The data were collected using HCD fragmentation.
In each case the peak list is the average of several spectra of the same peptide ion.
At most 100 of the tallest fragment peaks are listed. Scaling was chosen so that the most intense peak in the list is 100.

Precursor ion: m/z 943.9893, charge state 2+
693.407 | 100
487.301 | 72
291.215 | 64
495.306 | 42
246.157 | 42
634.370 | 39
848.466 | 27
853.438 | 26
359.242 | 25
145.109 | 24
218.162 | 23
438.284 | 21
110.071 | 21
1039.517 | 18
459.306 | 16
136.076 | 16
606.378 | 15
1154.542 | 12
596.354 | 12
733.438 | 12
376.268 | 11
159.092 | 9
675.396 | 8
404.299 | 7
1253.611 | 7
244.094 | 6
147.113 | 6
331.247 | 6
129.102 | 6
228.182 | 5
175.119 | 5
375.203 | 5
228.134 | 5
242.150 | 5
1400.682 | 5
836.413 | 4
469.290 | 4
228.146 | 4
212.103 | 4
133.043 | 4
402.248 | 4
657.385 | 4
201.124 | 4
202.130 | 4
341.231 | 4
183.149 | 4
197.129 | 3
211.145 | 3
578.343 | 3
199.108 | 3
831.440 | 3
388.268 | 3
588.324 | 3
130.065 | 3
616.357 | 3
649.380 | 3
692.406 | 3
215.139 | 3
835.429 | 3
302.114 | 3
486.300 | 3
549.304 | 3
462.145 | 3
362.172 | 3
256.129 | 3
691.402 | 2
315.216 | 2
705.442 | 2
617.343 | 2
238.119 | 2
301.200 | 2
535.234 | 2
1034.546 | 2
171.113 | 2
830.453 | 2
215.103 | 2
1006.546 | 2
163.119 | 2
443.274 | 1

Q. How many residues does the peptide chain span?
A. 13 residues in total.

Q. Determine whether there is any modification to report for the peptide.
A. Yes. Mods: an iTRAQ 4-plex tag on the N-terminus, carbamidomethylation on C8 and an iTRAQ 4-plex tag on K13.

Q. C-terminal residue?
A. K, lysine.

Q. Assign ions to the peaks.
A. 291.215 -> y1+ +K[iTRAQ4plex] | 438.284 -> y2+ +F | 495.306 -> y3+ +G | 596.354 -> y4+ +T | 693.407 -> y5+ +P | 853.438 -> y6+ +C[Carbamidomethyl] | 1039.517 -> y7+ +W | 1154.542 -> y8+ +D | 1253.611 -> y9+ +V | 1400.682 -> y10+ +F | 246.157 -> b1+ +[iTRAQ4plex]-T | 359.242 -> b2+ +I | 487.301 -> b3+ +Q | 634.370 -> b4+ +F | 733.438 -> b5+ +V | 848.466 -> b6+ +D | 1034.546 -> b7+ +W | 578.343 -> y4-H2O+ | 675.396 -> y5-H2O+ | 835.429 -> y6-H2O+ | 836.413 -> y6-NH3+ | 341.231 -> b2-H2O+ | 469.290 -> b3-H2O+ | 616.357 -> b4-H2O+ | 617.343 -> b4-NH3+ | 830.453 -> b6-H2O+ | 831.440 -> b6-NH3+ | 218.162 -> a1+ | 331.247 -> a2+ | 459.306 -> a3+ | 606.378 -> a4+ | 705.442 -> a5+ | 1006.546 -> a7+ | 171.113 -> internal PT-CO | 199.108 -> internal PT | 215.103 -> internal VD | 238.119 -> internal PTG-H2O | 242.150 -> internal IQ | 256.129 -> internal PTG | 302.114 -> internal DW | 362.172 -> internal FVD | 375.203 -> internal QFV | 462.145 -> internal DWC[Carbamidomethyl] | 133.043 -> immonium C(cam) | 159.092 -> immonium W | 145.109 -> tag ion

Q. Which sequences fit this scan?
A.
1) [iTRAQ4plex]-TIQFVDWC[Carbamidomethyl]PTGFK[iTRAQ4plex] (prob. 0.99)

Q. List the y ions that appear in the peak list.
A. y1, y2, y3, y4, y5, y6, y7, y8, y9 and y10.

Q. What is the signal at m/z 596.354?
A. That peak, m/z 596.354, is y4+: the last 4 residues (TGFK), charge 1+.